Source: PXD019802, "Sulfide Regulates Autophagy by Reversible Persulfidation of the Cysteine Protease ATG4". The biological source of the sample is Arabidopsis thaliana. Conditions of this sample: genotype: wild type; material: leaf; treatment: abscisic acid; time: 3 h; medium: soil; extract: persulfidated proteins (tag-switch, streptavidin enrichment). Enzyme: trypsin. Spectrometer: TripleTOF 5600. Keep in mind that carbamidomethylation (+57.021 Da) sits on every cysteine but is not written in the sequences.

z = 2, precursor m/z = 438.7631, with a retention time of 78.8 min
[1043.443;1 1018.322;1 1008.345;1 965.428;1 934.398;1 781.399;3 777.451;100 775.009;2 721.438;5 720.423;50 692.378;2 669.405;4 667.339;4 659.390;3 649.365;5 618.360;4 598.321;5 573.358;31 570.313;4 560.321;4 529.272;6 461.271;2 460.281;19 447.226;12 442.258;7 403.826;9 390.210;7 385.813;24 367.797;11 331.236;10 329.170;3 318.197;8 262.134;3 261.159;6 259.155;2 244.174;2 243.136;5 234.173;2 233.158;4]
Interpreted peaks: 331.236 y3 +IAK, 460.281 y4 +E, 573.358 y5 +L, 720.423 y6 +F, 777.451 y7 +G, 442.258 y4-H2O, 243.136 internal LE, 261.159 internal FL, 447.226 internal GFLE
Match: VGFLEIAK 0.99
PTMs: none
Molecular formula: C42H69N9O11
Monoisotopic mass: 875.5117 Da
Mass error: -0.0 ppm
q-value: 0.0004
Observed mass: 875.512 Da